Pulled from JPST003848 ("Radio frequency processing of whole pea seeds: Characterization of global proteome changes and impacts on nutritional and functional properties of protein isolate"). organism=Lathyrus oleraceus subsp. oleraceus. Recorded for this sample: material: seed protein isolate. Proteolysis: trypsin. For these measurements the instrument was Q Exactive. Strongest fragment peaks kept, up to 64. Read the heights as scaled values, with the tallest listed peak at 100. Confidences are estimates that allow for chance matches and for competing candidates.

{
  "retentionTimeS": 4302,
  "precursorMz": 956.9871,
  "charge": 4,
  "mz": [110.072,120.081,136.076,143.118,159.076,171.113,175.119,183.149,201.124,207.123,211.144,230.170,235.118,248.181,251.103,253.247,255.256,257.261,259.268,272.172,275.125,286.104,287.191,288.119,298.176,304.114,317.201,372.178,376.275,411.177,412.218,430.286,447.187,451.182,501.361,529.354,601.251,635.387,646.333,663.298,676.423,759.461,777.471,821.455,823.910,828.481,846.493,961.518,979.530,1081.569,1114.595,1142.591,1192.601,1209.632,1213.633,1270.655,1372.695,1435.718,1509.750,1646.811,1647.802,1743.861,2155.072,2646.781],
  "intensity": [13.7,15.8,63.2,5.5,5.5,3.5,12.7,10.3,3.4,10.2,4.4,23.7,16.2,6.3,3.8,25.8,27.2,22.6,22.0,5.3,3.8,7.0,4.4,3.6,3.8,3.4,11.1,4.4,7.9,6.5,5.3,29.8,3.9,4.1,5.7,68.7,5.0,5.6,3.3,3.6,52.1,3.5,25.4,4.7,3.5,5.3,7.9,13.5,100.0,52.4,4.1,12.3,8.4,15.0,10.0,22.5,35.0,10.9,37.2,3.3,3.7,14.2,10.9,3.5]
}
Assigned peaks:
y1+ +R	175.119
y5+	635.387
y7+ +GE	821.455
y9+ +PY	1081.569
y10+ +Q	1209.632
y11+ +Y	1372.695
y12+ +H	1509.750
y13+ +H	1646.811
y13++	823.910
y14+ +P	1743.861
y18+	2155.072
b1+ +[TMT6plex]-S	317.201
b2+ +L	430.286
b3+ +V	529.354
b4+ +F	676.423
b5+ +T	777.471
b7+ +SD	979.530
b8+ +Y	1142.591
b9+ +A	1213.633
b10+ +G	1270.655
y10-NH3+	1192.601
b5-H2O+	759.461
b6-H2O+	846.493
b7-H2O+	961.518
a3+	501.361
a8+	1114.595
int GI-CO	143.118
int SA	159.076
int GI	171.113
int PI-CO	183.149
int IS	201.124
int PH-CO	207.123
int PI	211.144
int PH	235.118
int HH	275.125
int TSD-H2O	286.104
int SAE	288.119
int PIS	298.176
int TSD	304.114
int PHH	372.178
int PISN	412.218
int PYGE	447.187
int FTSD	451.182
int PISNPH	646.333
int PHHYQ	663.298
imm H	110.072
imm F	120.081
imm Y	136.076
cleaved tag	230.170
y13+ M+1	1647.802
Top candidate: [TMT6plex]-SLVFTSDYAGISAEPISNPHHYQPYGEIFTVR, firm, 99%
Mods: a TMT 6/10/11-plex tag on the N-terminus; Calculated mass: 3823.9049 Da; Precursor mass error: +3.8 ppm; Cleavages seen: 19 of 31; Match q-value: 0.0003; Protein match: DPP6 N-terminal domain-like protein (KIW84_052592, A0A9D4WS58); Position in protein: 603-634; Protein's organism: Pisum sativum; Stretches of unproven order: S6-D7, I11-E14, P15-N18, P24-Y25, G26-E27, I28-V31